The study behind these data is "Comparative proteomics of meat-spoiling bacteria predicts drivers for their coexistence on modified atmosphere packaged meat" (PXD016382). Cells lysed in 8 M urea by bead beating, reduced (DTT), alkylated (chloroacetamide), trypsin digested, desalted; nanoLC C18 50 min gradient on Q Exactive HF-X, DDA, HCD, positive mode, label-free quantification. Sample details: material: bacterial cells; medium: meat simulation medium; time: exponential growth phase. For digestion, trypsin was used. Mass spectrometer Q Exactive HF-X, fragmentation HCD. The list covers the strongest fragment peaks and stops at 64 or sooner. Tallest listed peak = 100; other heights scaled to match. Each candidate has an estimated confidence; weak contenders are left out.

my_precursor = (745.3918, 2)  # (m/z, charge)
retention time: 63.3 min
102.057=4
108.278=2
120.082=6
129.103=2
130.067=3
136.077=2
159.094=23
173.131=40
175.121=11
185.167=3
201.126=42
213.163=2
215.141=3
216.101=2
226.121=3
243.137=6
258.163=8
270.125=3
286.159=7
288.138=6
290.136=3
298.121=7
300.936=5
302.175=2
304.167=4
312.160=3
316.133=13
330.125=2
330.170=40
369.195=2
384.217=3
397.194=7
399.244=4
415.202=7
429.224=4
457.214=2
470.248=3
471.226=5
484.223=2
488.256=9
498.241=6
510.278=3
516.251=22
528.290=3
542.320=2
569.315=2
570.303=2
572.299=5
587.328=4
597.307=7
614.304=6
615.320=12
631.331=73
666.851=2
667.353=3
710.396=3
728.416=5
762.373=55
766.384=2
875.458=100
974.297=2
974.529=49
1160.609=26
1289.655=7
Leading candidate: SLEWVLMPMVER
Estimated probability: 99%
Other contenders: none found
Elemental formula: C67H108N16O18S2
Calculated mass: 1488.7469 Da
Backbone bonds with an ion: 8 of 11
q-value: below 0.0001
Observed mass: 1488.769 Da
Order not fixed by the main ion series: S1-L2, P8-V10
Assigned peaks:
* 175.121 = y(1) +R
* 304.167 = y(2) +E
* 631.331 = y(5) +PMV
* 762.373 = y(6) +M
* 875.458 = y(7) +L
* 974.529 = y(8) +V
* 1160.609 = y(9) +W
* 1289.655 = y(10) +E
* 201.126 = b(2) +SL
* 330.170 = b(3) +E
* 516.251 = b(4) +W
* 615.320 = b(5) +V
* 614.304 = y(5)-NH3
* 429.224 = y(7)-H2O^2+
* 572.299 = y(9)-NH3^2+
* 312.160 = b(3)-H2O
* 498.241 = b(4)-H2O
* 597.307 = b(5)-H2O
* 710.396 = b(6)-H2O
* 173.131 = a(2)
* 302.175 = a(3)
* 488.256 = a(4)
* 587.328 = a(5)
* 185.167 = int(VL-CO)
* 213.163 = int(VL)
* 215.141 = int(LE-CO)
* 243.137 = int(LE)
* 258.163 = int(WV-CO)
* 286.159 = int(WV)
* 288.138 = int(EW-CO)
* 298.121 = int(EW-H2O)
* 316.133 = int(EW)
* 397.194 = int(EWV-H2O)
* 399.244 = int(WVL)
* 415.202 = int(EWV)
* 457.214 = int(PMVE)
* 528.290 = int(LEWV)
* 102.057 = E immonium
* 159.094 = W immonium